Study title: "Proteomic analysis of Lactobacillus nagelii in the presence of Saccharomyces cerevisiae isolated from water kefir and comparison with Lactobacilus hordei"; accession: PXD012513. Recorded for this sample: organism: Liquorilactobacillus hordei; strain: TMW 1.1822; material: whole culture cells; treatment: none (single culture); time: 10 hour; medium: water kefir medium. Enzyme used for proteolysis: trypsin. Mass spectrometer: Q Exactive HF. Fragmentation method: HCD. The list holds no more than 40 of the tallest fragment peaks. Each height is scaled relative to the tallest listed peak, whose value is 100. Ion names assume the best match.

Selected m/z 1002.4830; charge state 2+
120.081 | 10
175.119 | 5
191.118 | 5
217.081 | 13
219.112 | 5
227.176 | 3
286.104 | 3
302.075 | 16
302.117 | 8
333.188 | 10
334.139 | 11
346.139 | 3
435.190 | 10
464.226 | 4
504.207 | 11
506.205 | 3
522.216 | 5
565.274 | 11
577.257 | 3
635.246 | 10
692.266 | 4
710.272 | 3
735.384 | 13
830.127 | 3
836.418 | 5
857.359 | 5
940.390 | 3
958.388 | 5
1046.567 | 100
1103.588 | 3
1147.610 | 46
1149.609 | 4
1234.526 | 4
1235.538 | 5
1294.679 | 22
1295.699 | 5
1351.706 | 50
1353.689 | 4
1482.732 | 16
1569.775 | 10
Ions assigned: 175.119 [y(1)], 333.188 [y(3)], 464.226 [y(4)], 565.274 [y(5)], 735.384 [y(7)], 836.418 [y(8)], 1046.567 [y(10)], 1147.610 [y(11)], 1294.679 [y(12)], 1351.706 [y(13)], 1482.732 [y(14)], 1569.775 [y(15)], 219.112 [b(2)], 334.139 [b(3)], 435.190 [b(4)], 522.216 [b(5)], 710.272 [b(7)], 857.359 [b(8)], 958.388 [b(9)], 504.207 [b(5)-H2O], 635.246 [b(6)-H2O], 692.266 [b(7)-H2O], 940.390 [b(9)-H2O], 191.118 [a(2)], 217.081 [int DT], 120.081 [F immonium]
Interpretation: AFDTSMGFTPLTGLTMGTR
Estimated probability: 99%
PTMs: none
Chemical formula: C87H138N22O28S2
Matched intensity: 86%
Protein match: Acetate kinase (ackA, A0A3S6QMF0)
Location: 221-239
Precursor neutral mass: 2002.951 Da
Order taken from the database: A1-F2, P10-L11, G13-L14, G17-T18